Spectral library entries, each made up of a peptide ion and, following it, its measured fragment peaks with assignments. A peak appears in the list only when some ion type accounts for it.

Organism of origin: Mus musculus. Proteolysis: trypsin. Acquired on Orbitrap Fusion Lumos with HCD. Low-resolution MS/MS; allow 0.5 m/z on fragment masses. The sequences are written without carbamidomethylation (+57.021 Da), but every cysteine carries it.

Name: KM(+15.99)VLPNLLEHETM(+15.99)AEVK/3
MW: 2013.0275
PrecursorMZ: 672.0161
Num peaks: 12
129.18 87 y1-H2O
147.12 76 y1
246.14 82 y2
470.29 30 b4-H2O
660.68 27 b11++
764.06 100 y13++
812.37 55 b7
820.79 86 y14++ or b14++
870.06 66 y15++
884.83 38 b15++
934.57 35 b16++ or y16-H2O++
960.36 48 y8
Estimated probability: 0.99